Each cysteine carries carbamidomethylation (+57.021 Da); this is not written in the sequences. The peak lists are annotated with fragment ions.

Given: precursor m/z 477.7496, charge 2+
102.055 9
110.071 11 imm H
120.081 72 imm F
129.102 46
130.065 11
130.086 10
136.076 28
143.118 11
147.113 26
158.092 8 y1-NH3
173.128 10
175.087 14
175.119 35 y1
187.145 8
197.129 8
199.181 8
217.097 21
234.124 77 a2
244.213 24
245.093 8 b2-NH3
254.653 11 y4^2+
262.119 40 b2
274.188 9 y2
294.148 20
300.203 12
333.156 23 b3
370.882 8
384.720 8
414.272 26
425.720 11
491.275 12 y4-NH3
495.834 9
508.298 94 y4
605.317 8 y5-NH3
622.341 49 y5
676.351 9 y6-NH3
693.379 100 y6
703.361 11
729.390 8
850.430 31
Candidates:
- NFANPHVR, 0.99
Calculated mass: 953.4831 Da | Backbone bonds with an ion: 5 of 7 | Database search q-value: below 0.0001 | Precursor neutral mass: 953.485 Da

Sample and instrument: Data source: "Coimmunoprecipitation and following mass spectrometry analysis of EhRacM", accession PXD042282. Sample from Entamoeba histolytica HM-1:IMSS. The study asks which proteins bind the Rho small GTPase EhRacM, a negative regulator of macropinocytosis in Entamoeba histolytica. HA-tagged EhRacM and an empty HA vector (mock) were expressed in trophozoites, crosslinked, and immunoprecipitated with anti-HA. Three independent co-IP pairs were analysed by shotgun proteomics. The sample: strain: HM-1:IMSS; material: trophozoites; genotype: HA-EhRacM overexpression; treatment: DSP crosslinking; medium: BIS medium; extract: anti-HA co-immunoprecipitation eluate. Proteolysis was carried out with trypsin. Data acquired on Orbitrap Fusion Lumos.